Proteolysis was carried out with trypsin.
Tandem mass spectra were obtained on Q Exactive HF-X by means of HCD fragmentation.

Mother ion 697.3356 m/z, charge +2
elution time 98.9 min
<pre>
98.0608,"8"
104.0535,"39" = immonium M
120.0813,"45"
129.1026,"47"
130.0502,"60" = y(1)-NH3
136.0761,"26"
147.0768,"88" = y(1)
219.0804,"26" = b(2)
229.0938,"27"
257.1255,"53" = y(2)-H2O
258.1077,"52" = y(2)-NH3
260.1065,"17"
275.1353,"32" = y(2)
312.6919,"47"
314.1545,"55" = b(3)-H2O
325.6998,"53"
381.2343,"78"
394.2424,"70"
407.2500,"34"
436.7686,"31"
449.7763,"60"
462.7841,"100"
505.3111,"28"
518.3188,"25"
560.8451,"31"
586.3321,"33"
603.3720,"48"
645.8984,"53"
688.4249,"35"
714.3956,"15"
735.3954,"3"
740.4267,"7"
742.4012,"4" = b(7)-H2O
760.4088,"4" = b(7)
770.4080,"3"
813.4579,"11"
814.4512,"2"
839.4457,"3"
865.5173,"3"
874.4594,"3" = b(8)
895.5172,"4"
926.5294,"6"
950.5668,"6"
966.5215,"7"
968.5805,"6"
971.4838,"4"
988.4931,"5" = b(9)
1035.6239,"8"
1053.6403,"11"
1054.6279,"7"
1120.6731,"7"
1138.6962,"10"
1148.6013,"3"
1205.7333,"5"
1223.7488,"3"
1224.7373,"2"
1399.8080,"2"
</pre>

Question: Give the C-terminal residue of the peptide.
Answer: That is glutamine (Q).

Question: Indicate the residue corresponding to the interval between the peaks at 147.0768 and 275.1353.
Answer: Gap of 128.0585 observed, consistent with residue mass 128.0586 for glutamine (Q).

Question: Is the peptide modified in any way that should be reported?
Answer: Modifications to report: none.

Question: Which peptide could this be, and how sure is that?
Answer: MSILAMINNMQQ
Confidence in the match: 99%
Could also be: none in contention

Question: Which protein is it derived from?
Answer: CCR4-NOT transcription complex subunit 8 (Cnot8, Q9D8X5), residues 281 to 292.

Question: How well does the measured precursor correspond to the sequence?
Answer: The error is +0.2 ppm relative to the theoretical m/z of 697.3355.

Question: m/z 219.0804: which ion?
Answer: m/z: 219.0804 | Ion: b(2) | Description: the first 2 residues (MS), charge 1+

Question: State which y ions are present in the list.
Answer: y1 and y2.